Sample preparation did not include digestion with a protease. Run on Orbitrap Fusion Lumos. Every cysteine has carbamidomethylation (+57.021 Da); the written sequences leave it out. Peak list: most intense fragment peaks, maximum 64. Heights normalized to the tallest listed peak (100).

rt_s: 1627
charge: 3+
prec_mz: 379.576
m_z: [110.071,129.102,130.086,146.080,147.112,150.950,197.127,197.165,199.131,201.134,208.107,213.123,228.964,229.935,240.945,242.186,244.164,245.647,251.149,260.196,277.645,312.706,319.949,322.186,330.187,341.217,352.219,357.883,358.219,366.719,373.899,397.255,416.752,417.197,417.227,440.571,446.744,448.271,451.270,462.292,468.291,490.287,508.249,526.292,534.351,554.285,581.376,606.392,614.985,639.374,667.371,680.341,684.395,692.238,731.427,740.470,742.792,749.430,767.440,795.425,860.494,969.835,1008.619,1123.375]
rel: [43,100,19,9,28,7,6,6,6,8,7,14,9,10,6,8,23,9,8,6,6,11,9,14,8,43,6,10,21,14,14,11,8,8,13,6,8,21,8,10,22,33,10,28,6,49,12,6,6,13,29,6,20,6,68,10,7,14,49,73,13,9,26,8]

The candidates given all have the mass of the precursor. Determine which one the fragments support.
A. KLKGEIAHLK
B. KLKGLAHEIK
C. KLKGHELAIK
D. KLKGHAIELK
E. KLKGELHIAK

A - KLKGEIAHLK.

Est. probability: 99%
Fragment ions: y1-H2O at 129.10, y7 at 767.44, Imm-H at 110.07, y1 at 147.11, y9 at 1008.62, y4 at 468.29, y8^2 at 448.27, y1-NH3 at 130.09, y7-H2O at 749.43, parent-NH3^3 at 373.90, internal IAH at 322.19, b8-NH3 at 860.49, y5 at 581.38, y3 at 397.26, b7 at 740.47, b2 at 242.19, y4-NH3 at 451.27, y2 at 260.20, y3^2 at 199.13